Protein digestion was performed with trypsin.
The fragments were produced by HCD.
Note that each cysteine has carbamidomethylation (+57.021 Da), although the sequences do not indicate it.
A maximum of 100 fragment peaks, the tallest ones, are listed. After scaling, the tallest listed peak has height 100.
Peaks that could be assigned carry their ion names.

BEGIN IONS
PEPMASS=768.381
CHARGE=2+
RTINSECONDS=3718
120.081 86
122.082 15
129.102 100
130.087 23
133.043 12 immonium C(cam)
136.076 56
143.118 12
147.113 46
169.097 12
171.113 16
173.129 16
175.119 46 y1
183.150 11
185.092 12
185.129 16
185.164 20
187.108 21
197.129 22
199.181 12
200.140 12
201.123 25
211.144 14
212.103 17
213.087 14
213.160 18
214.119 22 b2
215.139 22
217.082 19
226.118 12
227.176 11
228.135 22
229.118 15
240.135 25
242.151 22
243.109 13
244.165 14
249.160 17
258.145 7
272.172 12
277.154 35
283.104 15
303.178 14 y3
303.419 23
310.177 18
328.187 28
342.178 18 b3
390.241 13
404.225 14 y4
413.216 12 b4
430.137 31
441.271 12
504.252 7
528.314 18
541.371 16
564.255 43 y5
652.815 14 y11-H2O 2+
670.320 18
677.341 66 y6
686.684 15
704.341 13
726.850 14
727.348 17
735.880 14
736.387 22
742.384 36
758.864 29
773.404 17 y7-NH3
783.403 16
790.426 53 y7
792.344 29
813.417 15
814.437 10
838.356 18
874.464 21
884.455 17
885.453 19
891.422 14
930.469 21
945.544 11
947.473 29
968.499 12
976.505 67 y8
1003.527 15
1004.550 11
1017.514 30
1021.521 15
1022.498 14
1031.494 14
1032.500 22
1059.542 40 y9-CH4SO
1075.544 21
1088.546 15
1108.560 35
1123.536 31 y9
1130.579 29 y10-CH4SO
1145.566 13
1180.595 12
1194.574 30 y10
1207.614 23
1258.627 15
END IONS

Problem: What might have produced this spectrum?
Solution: VNQAM(+15.99)WLLCTGAR
Match probability: 99%

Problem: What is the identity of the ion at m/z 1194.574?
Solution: Assignment for m/z 1194.574: y10, i.e. the last 10 residues (AMWLLCTGAR), charge 1+.

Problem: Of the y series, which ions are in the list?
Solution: y1, y3, y4, y5, y6, y7, y8, y9 and y10.

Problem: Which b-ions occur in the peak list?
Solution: b2, b3 and b4.

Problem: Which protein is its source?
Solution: 40S ribosomal protein S5 (RPS5, A0A2B4SG92), residues 153 to 165.